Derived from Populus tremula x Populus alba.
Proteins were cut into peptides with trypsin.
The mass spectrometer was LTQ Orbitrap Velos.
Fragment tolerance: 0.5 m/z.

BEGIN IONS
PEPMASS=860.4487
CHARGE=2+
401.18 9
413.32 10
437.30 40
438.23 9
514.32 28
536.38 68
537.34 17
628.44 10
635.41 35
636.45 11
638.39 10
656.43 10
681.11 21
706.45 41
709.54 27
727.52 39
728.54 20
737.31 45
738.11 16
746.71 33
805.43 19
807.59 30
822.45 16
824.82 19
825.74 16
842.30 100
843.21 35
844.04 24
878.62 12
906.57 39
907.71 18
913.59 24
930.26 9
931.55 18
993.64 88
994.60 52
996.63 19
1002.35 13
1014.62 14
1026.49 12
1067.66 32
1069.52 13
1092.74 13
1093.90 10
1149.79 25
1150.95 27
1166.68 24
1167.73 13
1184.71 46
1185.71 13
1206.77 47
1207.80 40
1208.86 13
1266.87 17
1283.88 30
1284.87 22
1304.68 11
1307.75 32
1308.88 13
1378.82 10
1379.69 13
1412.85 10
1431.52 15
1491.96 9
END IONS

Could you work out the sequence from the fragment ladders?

Neutral mass 1718.883 Da (precursor m/z 860.4487, 2+).

Reading the y ions from the C-terminus, with water plus a proton (19.018) as the start:
y ion 437.30: +418.28 = residues not identified by this step
y ion 536.38: +99.08 = V
y ion 635.41: +99.03 = V
y ion 706.45: +71.04 = A
y ion 807.59: +101.14 = T
y ion 878.62: +71.03 = A
y ion 993.64: +115.02 = D
y ion 1092.74: +99.10 = V
y ion 1149.79: +57.05 = G
y ion 1206.77: +56.98 = G
y ion 1307.75: +100.98 = T
y ion 1378.82: +71.07 = A
y ion 1491.96: +113.14 = L/I
Remainder from the last y ion to MH+: 227.93 = a gap consistent with D + L/I, or E + V, or M + P, or N + N

b ladder (N-terminus first), start = proton (1.007):
b ion 413.32: +412.31 = residues not identified by this step
b ion 514.32: +101.00 = T
b ion 628.44: +114.12 = a gap consistent with N, or G + G
b ion 727.52: +99.08 = V
b ion 913.59: +186.07 = a gap consistent with W, or A + D, or E + G, or S + V
b ion 1014.62: +101.03 = T
b ion 1184.71: +170.09 = a gap consistent with A + V, or G + L/I
b ion 1283.88: +99.17 = V
Gap from the last b ion to MH+ - H2O: 418.00 = residues not identified by this step

Reading, N- to C-terminus: <gap 227.93>LATGGVDATAVV<gap 418.28> (unresolved stretches are given as masses). L is written for L/I.

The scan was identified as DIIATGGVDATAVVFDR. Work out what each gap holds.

227.93 Da is DI, whose residues add up to 228.111.
418.28 Da is FDR, whose residues add up to 418.196.
Peptide mass: 1718.884 Da (calculated).

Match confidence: firm
Fragment assignments:
mz,ion
413.32,b4
437.30,y3
438.23,y3 13C
514.32,b5
536.38,y4
537.34,y4 13C
628.44,b7
635.41,y5
636.45,y5 13C
706.45,y6
709.54,b8-18
727.52,b8
728.54,b8 13C
746.71,y15^2
807.59,y7
878.62,y8
913.59,b10
993.64,y9
994.60,y9 13C
996.63,b11-18
1014.62,b11
1067.66,b12-18
1092.74,y10
1093.90,y10 13C
1149.79,y11
1166.68,b13-18
1167.73,b13-18 13C
1184.71,b13
1185.71,b13 13C
1206.77,y12
1207.80,y12 13C
1283.88,b14
1284.87,b14 13C
1307.75,y13
1308.88,y13 13C
1378.82,y14
1412.85,b15-18
1491.96,y15